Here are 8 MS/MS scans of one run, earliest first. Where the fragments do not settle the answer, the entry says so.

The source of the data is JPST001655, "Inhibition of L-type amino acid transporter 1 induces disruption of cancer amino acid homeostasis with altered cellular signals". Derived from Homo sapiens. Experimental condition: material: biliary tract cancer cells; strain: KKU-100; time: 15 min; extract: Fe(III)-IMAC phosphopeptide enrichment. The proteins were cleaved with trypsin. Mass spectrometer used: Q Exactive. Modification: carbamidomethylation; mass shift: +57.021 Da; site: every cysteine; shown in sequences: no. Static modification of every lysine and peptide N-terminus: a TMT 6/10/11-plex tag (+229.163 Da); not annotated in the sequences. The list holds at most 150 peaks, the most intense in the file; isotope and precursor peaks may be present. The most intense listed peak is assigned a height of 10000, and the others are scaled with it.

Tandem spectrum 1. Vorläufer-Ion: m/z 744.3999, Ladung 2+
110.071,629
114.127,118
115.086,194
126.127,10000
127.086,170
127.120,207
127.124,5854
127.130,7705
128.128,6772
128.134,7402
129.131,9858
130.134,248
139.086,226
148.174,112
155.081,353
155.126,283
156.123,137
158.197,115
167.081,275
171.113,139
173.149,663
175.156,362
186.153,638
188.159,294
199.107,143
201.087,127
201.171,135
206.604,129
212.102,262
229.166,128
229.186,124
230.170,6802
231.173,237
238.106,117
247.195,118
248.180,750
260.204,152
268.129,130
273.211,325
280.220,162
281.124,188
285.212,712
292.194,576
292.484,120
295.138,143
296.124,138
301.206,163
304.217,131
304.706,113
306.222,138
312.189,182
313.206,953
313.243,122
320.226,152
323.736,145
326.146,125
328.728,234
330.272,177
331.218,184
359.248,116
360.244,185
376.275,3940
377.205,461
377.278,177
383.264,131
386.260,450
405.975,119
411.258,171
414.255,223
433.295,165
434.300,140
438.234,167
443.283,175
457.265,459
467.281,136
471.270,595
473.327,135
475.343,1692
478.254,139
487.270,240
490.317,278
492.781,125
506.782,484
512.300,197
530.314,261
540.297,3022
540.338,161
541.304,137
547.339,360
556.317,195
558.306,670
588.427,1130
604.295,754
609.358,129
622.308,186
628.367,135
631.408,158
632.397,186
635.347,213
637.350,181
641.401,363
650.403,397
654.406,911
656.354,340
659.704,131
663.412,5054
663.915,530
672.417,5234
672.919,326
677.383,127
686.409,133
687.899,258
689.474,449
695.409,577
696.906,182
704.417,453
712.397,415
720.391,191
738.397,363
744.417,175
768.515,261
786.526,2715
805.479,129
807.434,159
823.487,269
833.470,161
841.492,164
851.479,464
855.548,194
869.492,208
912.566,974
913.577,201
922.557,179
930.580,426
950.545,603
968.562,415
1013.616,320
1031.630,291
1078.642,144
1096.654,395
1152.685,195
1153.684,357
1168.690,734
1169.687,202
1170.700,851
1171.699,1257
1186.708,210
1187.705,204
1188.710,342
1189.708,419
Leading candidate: M(ox)TGS(ph)PTLVK (probable)
Calculated monoisotopic mass: 1486.7872 Da
Intensity explained: 60%
Assignments:
376.275: y1
475.343: y2
588.427: y3
689.474: y4
786.526: y5
377.205: b1
478.254: b2
359.248: y1-NH3
768.515: y5-H2O
855.548: y6-H3PO4
912.566: y7-H3PO4
1013.616: y8-H3PO4
414.255: b2-CH4SO
604.295: b4-H3PO4
695.409: parent-H3PO4++
712.397: parent-CH4SO++
312.189: PTL internal
411.258: PTLV internal
230.170: intact tag
126.127: reporter ion
127.120: reporter ion
127.124: reporter ion
127.130: reporter ion
128.128: reporter ion
128.134: reporter ion
129.131: reporter ion
130.134: reporter ion
231.173: intact tag M+1
377.278: y1 M+1
913.577: y7-H3PO4 M+1

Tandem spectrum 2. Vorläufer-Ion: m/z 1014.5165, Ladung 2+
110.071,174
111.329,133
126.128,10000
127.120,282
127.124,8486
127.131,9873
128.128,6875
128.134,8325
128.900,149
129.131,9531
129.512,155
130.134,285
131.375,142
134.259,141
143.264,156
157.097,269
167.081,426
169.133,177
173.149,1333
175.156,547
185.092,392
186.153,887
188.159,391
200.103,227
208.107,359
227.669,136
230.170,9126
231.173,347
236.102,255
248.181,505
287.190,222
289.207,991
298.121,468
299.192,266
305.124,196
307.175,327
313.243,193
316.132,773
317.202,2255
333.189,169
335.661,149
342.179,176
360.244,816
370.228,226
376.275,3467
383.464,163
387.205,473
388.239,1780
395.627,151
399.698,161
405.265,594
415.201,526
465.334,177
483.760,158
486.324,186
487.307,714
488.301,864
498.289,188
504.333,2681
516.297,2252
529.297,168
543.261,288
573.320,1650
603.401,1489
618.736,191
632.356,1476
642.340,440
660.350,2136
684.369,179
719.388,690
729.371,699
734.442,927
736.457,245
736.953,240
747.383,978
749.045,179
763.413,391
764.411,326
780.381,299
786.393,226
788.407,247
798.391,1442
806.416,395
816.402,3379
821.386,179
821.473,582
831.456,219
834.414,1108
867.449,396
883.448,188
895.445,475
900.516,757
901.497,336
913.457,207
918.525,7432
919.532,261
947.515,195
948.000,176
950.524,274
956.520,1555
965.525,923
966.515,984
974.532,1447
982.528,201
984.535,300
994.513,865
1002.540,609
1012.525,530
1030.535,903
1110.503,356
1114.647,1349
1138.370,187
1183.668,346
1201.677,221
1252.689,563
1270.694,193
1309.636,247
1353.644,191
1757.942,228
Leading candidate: SAQGSSS(ph)PVPSMVQK (probable)
Calculated monoisotopic mass: 2027.0164 Da
Intensity explained: 81%
Assignments:
376.275: y1
504.333: y2
603.401: y3
734.442: y4
821.473: y5
918.525: y6
1114.647: y8
317.202: b1
388.239: b2
516.297: b3
573.320: b4
660.350: b5
747.383: b6
1110.503: b9
486.324: y2-H2O
487.307: y2-NH3
900.516: y6-H2O
901.497: y6-NH3
1183.668: y9-H3PO4
1270.694: y10-H3PO4
370.228: b2-H2O
498.289: b3-H2O
642.340: b5-H2O
729.371: b6-H2O
816.402: b7-H3PO4
913.457: b8-H3PO4
1012.525: b9-H3PO4
289.207: a1
360.244: a2
488.301: a3
632.356: a5
719.388: a6
965.525: parent-H3PO4++
157.097: PS-CO internal
167.081: PS-H2O internal
185.092: PS internal
200.103: AQ internal
298.121: PSM-H2O internal
316.132: PSM internal
415.201: VPSM internal
543.261: PSMVQ internal
230.170: intact tag
126.128: reporter ion
127.120: reporter ion
127.124: reporter ion
127.131: reporter ion
128.128: reporter ion
128.134: reporter ion
129.131: reporter ion
130.134: reporter ion
231.173: intact tag M+1
919.532: y6 M+1

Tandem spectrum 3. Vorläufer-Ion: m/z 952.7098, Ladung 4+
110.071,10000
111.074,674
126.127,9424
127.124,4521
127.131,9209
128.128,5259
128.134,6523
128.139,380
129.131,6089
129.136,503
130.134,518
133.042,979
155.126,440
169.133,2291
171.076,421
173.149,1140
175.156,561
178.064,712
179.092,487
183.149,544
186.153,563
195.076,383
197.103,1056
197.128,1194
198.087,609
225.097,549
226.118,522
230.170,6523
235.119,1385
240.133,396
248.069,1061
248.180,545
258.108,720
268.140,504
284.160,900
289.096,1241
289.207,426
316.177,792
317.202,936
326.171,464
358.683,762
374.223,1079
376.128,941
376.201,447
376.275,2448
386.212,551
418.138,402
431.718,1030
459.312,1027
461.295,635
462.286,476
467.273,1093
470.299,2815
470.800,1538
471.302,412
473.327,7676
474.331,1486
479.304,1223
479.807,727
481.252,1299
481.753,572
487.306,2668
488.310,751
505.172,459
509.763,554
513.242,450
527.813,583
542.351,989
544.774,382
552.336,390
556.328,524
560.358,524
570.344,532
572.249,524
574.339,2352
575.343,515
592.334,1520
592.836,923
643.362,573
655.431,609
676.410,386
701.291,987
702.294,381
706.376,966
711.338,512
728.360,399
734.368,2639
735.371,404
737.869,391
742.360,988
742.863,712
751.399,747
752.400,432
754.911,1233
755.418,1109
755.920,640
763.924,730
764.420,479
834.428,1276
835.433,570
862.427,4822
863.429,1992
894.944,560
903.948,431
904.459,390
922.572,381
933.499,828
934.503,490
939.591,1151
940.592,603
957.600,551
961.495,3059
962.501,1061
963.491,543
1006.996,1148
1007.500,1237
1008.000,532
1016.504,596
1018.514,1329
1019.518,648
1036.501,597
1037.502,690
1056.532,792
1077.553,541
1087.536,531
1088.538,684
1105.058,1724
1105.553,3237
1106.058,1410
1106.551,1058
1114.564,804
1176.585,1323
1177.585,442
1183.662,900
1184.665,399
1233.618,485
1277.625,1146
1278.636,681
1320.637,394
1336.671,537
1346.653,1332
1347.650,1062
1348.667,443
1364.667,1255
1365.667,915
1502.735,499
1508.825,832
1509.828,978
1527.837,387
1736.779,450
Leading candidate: SGLSCQVGSATSHPVSCQEPIDEDQRIS(ph)PK (confident)
Calculated monoisotopic mass: 3806.8010 Da
Intensity explained: 82%
Assignments:
376.275: y1
473.327: y2
317.202: b1
374.223: b2
487.306: b3
574.339: b4
734.368: b5
862.427: b6
961.495: b7
1018.514: b8
1105.553: b9
1176.585: b10
1277.625: b11
1364.667: b12
542.351: y3-H3PO4
655.431: y4-H3PO4
939.591: y6-H3PO4
470.299: y6-H3PO4++
527.813: y7-H3PO4++
1183.662: y8-H3PO4
592.334: y8-H3PO4++
1508.825: y11-H3PO4
754.911: y11-H3PO4++
1006.996: y15-H3PO4++
1056.532: y16-H3PO4++
1105.058: y17-H3PO4++
556.328: b4-H2O
1087.536: b9-H2O
1346.653: b12-H2O
742.360: b13-H2O++
289.207: a1
459.312: a3
706.376: a5
834.428: a6
933.499: a7
1077.553: a9
1336.671: a12
169.133: PV-CO internal
197.103: SH-CO internal
197.128: PV internal
225.097: SH internal
235.119: HP internal
248.069: SC internal
258.108: QE internal
284.160: PVS internal
289.096: CQ internal
326.171: PID internal
376.128: SCQ internal
418.138: CQE internal
505.172: SCQE internal
572.249: PVSCQ internal
701.291: PVSCQE internal
110.071: Imm-H
133.042: Imm-C(cam)
230.170: intact tag
126.127: reporter ion
127.124: reporter ion
127.131: reporter ion
128.128: reporter ion
128.134: reporter ion
128.139: reporter ion
129.131: reporter ion
129.136: reporter ion
130.134: reporter ion
111.074: Imm-H M+1
470.800: y6-H3PO4++ M+1
471.302: y6-H3PO4++ M+2
474.331: y2 M+1
488.310: b3 M+1
575.343: b4 M+1
592.836: y8-H3PO4++ M+1
702.294: PVSCQE internal M+1
735.371: b5 M+1
742.863: b13-H2O++ M+1
755.418: y11-H3PO4++ M+1
755.920: y11-H3PO4++ M+2
835.433: a6 M+1
863.429: b6 M+1
934.503: a7 M+1
940.592: y6-H3PO4 M+1
962.501: b7 M+1
1007.500: y15-H3PO4++ M+1
1008.000: y15-H3PO4++ M+2
1019.518: b8 M+1
1088.538: b9-H2O M+1
1106.551: b9 M+1
1177.585: b10 M+1
1184.665: y8-H3PO4 M+1
1278.636: b11 M+1
1347.650: b12-H2O M+1
1365.667: b12 M+1
1509.828: y11-H3PO4 M+1

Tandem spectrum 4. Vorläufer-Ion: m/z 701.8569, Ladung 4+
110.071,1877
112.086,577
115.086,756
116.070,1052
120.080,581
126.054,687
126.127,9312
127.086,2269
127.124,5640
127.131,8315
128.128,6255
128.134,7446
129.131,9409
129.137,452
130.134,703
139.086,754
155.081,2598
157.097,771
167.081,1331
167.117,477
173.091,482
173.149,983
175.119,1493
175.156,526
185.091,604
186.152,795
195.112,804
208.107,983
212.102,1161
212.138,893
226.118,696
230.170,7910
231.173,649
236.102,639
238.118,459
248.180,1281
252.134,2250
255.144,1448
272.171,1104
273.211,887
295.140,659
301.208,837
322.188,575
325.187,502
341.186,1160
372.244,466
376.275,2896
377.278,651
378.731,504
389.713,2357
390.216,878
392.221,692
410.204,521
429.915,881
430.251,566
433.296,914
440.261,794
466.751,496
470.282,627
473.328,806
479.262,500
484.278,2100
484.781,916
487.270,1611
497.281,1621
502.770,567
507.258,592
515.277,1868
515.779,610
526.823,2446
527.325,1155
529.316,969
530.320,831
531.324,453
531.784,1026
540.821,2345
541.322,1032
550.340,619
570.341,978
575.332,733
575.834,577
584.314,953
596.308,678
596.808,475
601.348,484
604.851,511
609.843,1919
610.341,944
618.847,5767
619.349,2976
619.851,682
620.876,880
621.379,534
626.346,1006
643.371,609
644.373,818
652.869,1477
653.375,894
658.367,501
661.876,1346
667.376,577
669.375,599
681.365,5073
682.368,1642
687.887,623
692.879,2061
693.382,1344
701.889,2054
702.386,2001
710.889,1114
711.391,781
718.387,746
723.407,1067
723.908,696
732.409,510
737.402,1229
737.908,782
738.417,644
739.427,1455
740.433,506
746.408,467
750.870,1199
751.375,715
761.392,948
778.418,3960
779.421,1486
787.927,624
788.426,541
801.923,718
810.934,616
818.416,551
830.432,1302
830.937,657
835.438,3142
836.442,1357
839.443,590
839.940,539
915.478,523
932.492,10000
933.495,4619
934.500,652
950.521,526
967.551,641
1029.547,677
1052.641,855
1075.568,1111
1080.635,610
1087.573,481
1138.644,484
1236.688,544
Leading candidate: AADRLPNLS(ph)SPSAEGPPGPPSGPAPR (likely) / AADRLPNLSS(ph)PSAEGPPGPPSGPAPR (unlikely)
Assignments, assuming the first:
175.119: y1
272.171: y2
440.261: y4
497.281: y5
584.314: y6
681.365: y7
341.186: y7++
778.418: y8
389.713: y8++
835.438: y9
932.492: y10
466.751: y10++
1029.547: y11
515.277: y11++
301.208: b1
372.244: b2
487.270: b3
643.371: b4
322.188: b4++
378.731: b5++
967.551: b7
484.278: b7++
1080.635: b8
540.821: b8++
255.144: y2-NH3
761.392: y8-NH3
818.416: y9-NH3
626.346: b4-NH3
739.427: b5-NH3
950.521: b7-NH3
575.332: b9-H3PO4++
1236.688: b10-H3PO4
618.847: b10-H3PO4++
667.376: b11-H3PO4++
710.889: b12-H3PO4++
750.870: b12-H2O++
746.408: b13-H3PO4++
810.934: b14-H3PO4++
839.443: b15-H3PO4++
273.211: a1
1052.641: a8
127.086: GP-CO internal
155.081: GP internal
157.097: SP-CO internal
167.081: SP-H2O internal
167.117: PP-CO internal
185.091: SP internal
195.112: PP internal
212.102: PN internal
226.118: GPA internal
252.134: GPP internal
325.187: LPN internal
410.204: PSGPA internal
507.258: PPSGPA internal
112.086: Imm-R-NH3
230.170: intact tag
126.127: reporter ion
127.124: reporter ion
127.131: reporter ion
128.128: reporter ion
128.134: reporter ion
129.131: reporter ion
129.137: reporter ion
130.134: reporter ion
231.173: intact tag M+1
390.216: y8++ M+1
484.781: b7++ M+1
515.779: y11++ M+1
541.322: b8++ M+1
575.834: b9-H3PO4++ M+1
619.349: b10-H3PO4++ M+1
619.851: b10-H3PO4++ M+2
682.368: y7 M+1
711.391: b12-H3PO4++ M+1
740.433: b5-NH3 M+1
751.375: b12-H2O++ M+1
779.421: y8 M+1
836.442: y9 M+1
839.940: b15-H3PO4++ M+1
933.495: y10 M+1
934.500: y10 M+2

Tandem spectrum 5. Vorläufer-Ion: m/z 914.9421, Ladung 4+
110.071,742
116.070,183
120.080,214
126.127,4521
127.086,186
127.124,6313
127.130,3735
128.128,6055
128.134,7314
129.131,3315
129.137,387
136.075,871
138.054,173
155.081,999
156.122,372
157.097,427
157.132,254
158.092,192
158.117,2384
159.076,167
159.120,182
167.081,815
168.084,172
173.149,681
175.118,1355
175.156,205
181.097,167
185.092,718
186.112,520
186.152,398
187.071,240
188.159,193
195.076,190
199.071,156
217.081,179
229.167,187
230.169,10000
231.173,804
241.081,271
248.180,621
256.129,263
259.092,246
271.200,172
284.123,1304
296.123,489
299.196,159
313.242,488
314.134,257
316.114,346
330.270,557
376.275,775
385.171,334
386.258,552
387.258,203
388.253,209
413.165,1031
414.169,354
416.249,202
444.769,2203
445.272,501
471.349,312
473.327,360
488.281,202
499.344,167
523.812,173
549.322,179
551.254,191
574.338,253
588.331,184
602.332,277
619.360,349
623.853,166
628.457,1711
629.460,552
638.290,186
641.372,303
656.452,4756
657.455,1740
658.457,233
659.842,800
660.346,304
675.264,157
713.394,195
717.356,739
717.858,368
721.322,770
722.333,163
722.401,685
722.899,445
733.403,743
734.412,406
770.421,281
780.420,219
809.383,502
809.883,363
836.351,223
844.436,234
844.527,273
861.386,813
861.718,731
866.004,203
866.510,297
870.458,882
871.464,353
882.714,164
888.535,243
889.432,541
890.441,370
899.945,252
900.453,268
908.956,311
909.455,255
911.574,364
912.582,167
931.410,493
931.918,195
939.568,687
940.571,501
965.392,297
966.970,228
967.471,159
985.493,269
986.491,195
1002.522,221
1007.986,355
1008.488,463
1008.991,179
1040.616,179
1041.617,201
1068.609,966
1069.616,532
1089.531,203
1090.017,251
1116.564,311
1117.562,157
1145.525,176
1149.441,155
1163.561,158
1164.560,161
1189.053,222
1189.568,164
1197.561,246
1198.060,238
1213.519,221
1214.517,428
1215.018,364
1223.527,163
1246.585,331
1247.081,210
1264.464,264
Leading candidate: QEKPSS(ph)PS(ph)PMPSSTPSPSLNLGNTEEAIR (unlikely) / QEKPSS(ph)PSPMPSSTPS(ph)PSLNLGNTEEAIR (unlikely) / QEKPSS(ph)PSPMPSST(ph)PSPSLNLGNTEEAIR (unlikely)
Assignments, assuming the first:
175.118: y1
488.281: y4
889.432: y8
1002.522: y9
1116.564: y10
985.493: y19++
844.527: b3
158.092: y1-NH3
549.322: b6-H3PO4++
721.322: b8-H2O++
230.169: intact tag
126.127: reporter ion
127.124: reporter ion
127.130: reporter ion
128.128: reporter ion
128.134: reporter ion
129.131: reporter ion
129.137: reporter ion
231.173: intact tag M+1
890.441: y8 M+1
1117.562: y10 M+1

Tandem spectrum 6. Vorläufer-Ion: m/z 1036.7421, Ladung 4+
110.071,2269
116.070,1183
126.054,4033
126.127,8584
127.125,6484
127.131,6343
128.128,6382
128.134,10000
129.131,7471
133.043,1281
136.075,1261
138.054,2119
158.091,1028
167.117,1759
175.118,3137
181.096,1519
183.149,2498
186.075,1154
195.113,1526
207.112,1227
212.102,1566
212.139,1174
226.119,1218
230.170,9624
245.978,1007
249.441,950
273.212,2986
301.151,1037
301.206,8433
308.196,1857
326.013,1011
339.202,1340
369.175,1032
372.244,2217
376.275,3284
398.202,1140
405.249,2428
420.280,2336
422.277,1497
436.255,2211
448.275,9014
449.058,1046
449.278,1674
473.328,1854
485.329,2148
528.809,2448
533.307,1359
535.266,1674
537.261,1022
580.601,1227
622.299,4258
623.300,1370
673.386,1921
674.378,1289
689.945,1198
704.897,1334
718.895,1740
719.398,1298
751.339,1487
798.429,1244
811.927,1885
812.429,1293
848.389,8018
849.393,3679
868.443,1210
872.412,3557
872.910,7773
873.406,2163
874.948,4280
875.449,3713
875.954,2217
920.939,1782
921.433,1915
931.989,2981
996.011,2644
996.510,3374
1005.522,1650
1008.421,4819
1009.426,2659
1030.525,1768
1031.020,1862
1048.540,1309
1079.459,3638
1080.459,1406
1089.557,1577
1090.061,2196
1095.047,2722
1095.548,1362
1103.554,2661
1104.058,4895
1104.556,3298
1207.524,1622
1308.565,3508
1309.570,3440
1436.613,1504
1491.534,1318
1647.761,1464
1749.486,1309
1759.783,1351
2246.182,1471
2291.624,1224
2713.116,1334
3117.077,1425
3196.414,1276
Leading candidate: AFPQLGGRPGPEGEGS(ph)LESQPPPLQTQACPESSCLR (confident)
Calculated monoisotopic mass: 4142.9394 Da
Intensity explained: 69%
Assignments:
175.118: y1
535.266: y4
622.299: y5
751.339: y6
848.389: y7
1008.421: y8
1079.459: y9
1207.524: y10
1308.565: y11
1436.613: y12
872.412: y15++
920.939: y16++
301.206: b1
448.275: b2
673.386: b4
528.809: b8++
718.895: b12++
811.927: b14++
158.091: y1-NH3
874.948: b16-H3PO4++
996.011: b18-H3PO4++
1103.554: b20-H3PO4++
273.212: a1
420.280: a2
167.117: PP-CO internal
195.113: PP internal
226.119: PQ internal
301.151: TQA internal
308.196: PPL internal
339.202: PQL internal
405.249: PPPL internal
436.255: PPLQ internal
533.307: PPPLQ internal
133.043: Imm-C(cam)
230.170: intact tag
126.127: reporter ion
127.125: reporter ion
127.131: reporter ion
128.128: reporter ion
128.134: reporter ion
129.131: reporter ion
449.278: b2 M+1
623.300: y5 M+1
719.398: b12++ M+1
812.429: b14++ M+1
849.393: y7 M+1
875.449: b16-H3PO4++ M+1
875.954: b16-H3PO4++ M+2
921.433: y16++ M+1
996.510: b18-H3PO4++ M+1
1009.426: y8 M+1
1080.459: y9 M+1
1104.058: b20-H3PO4++ M+1
1104.556: b20-H3PO4++ M+2
1309.570: y11 M+1

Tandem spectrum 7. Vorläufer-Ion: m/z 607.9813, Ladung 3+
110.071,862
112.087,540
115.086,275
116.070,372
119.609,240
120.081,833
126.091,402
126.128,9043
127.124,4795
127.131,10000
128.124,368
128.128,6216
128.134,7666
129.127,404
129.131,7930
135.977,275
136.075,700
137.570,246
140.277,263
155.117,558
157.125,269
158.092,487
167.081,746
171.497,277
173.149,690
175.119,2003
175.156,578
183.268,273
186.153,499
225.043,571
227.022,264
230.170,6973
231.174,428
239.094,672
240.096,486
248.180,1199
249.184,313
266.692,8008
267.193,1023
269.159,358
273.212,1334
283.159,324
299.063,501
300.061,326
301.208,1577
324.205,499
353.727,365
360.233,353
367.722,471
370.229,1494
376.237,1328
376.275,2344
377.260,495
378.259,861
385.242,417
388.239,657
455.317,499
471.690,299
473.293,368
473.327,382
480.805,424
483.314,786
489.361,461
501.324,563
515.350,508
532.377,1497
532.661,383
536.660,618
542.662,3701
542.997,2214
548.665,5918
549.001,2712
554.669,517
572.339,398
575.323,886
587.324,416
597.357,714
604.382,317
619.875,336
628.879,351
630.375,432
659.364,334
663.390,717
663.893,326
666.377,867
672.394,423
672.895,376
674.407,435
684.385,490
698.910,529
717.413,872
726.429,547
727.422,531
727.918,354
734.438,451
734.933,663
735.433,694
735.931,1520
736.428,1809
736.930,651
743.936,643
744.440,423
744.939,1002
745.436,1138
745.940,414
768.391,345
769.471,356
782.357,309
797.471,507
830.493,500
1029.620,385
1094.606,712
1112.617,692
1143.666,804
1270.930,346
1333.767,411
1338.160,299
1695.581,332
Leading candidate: AS(ph)INS(ph)LLSDKR (confident)
Calculated monoisotopic mass: 1820.9204 Da
Intensity explained: 58%
Assignments:
175.119: y1
532.377: y2
266.692: y2++
324.205: y3++
734.438: y4
367.722: y4++
480.805: y6++
301.208: b1
158.092: y1-NH3
515.350: y2-NH3
630.375: y3-NH3
717.413: y4-NH3
830.493: y5-NH3
1029.620: y7-H3PO4
1143.666: y8-H3PO4
572.339: y8-H3PO4++
628.879: y9-H3PO4++
370.229: b2-H3PO4
483.314: b3-H3PO4
597.357: b4-H3PO4
273.212: a1
575.323: parent-H3PO4+++
112.087: Imm-R-NH3
230.170: intact tag
126.128: reporter ion
127.124: reporter ion
127.131: reporter ion
128.124: reporter ion
128.128: reporter ion
128.134: reporter ion
129.127: reporter ion
129.131: reporter ion
231.174: intact tag M+1
267.193: y2++ M+1

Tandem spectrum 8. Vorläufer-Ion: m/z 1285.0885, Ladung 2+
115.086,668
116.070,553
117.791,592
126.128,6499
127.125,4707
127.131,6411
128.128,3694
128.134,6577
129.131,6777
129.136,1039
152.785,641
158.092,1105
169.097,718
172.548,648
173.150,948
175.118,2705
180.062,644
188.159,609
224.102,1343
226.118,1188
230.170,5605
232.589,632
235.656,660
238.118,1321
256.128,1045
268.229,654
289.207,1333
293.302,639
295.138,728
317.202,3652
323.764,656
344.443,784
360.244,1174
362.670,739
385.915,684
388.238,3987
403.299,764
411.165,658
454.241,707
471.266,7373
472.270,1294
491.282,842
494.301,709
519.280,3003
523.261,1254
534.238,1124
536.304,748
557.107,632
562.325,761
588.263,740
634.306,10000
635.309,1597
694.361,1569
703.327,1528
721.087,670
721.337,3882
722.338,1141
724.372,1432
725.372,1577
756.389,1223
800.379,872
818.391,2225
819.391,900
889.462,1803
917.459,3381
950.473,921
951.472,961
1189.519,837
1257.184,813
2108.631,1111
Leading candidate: SAMDSPVPASMFAPEPSS(ph)PGAAR (probable) / SAMDSPVPASMFAPEPS(ph)SPGAAR (unlikely)
Calculated monoisotopic mass: 2568.1593 Da
Intensity explained: 80%
Assignments, assuming the first:
175.118: y1
471.266: y5
317.202: b1
388.238: b2
519.280: b3
634.306: b4
721.337: b5
818.391: b6
917.459: b7
158.092: y1-NH3
454.241: y5-NH3
724.372: y8-H3PO4
950.473: y10-H3PO4
703.327: b5-H2O
800.379: b6-H2O
289.207: a1
360.244: a2
491.282: a3
889.462: a7
169.097: PA internal
226.118: PGA internal
238.118: PAS-H2O internal
256.128: PAS internal
534.238: PASMF internal
230.170: intact tag
126.128: reporter ion
127.125: reporter ion
127.131: reporter ion
128.128: reporter ion
128.134: reporter ion
129.131: reporter ion
129.136: reporter ion
472.270: y5 M+1
635.309: b4 M+1
722.338: b5 M+1
819.391: b6 M+1
951.472: y10-H3PO4 M+1